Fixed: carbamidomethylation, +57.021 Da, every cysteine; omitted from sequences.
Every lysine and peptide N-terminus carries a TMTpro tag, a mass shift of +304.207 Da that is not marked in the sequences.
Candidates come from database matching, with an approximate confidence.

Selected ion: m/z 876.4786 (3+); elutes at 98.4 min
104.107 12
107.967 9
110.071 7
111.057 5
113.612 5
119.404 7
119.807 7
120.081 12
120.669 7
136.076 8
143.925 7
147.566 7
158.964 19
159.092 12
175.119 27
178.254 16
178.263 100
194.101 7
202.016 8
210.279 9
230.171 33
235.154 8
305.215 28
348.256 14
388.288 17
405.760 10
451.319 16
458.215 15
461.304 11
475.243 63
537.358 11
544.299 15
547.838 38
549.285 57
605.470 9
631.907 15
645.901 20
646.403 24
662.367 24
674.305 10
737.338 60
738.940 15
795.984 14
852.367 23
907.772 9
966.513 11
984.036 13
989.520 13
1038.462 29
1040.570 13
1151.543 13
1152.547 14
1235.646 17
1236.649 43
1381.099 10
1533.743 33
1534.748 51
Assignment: EDIKPVWLSVDFDNWR (99%)
Mods: only the fixed ones
Chemical formula: C110[13C]14H185N25[15N]4O33
Backbone bonds with an ion: 10 of 15
Observed mass: 2626.414 Da
Peak labels: 475.243 is y3+; 737.338 is y5+; 549.285 is b2+; 1534.748 is y12+ isotope; 547.838 is b4++; 1533.743 is y12+; 1038.462 is y8+; 305.215 is cleaved tag; 175.119 is y1+; 646.403 is b6++ isotope; 662.367 is b3+; 852.367 is y6+; 645.901 is b6++; 458.215 is y3-NH3+; 738.940 is b7++; 1152.547 is y9+ isotope; 1151.543 is y9+; 159.092 is immonium W; 120.081 is immonium F

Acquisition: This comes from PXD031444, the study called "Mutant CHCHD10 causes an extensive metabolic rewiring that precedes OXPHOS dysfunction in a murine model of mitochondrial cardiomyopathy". Organism(s): Mus musculus. Sample details: material: heart. Enzyme: trypsin. The instrument in this experiment was Orbitrap Fusion Lumos; ions were fragmented by HCD.